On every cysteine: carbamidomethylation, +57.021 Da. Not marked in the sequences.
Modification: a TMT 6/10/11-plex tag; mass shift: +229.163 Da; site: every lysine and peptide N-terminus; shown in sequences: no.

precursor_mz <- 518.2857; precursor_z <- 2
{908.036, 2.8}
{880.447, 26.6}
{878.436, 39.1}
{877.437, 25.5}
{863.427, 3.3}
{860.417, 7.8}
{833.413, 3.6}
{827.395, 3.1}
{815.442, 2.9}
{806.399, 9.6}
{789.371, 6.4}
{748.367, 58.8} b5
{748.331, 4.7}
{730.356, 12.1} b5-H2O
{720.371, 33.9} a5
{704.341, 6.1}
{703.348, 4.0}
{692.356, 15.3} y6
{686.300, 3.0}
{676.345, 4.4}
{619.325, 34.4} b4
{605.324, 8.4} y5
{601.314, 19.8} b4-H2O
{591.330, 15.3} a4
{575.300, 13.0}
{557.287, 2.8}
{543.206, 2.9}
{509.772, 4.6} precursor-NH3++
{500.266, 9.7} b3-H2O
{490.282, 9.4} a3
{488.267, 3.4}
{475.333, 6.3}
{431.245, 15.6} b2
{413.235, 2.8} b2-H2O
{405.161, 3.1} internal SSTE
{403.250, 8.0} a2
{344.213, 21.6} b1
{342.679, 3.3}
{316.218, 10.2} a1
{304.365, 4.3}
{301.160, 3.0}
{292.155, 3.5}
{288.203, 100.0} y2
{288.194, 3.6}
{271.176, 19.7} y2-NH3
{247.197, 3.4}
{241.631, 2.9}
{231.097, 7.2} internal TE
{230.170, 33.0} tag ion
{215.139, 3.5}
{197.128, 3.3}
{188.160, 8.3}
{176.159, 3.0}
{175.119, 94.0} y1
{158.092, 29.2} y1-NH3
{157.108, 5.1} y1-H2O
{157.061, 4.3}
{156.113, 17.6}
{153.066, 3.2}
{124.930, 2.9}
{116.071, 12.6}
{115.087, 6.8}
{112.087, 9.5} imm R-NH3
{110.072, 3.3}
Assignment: NSSTEIR, 95%
PTMs: only the fixed ones | Formula: C39[13C]4H75N12[15N]O16 | Precursor error: +0.9 ppm | Bond coverage: 5 of 6 | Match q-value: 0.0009 | Protein match: LIM domain and actin-binding protein 1 (LIMA1, Q9UHB6) | Organism: Homo sapiens | Measured neutral mass: 1034.557 Da

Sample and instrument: Biological source: Homo sapiens. Sample conditions: run type: fraction series; material: cells; fraction: 1. Protease: trypsin. Run on Q Exactive HF, fragmented with HCD.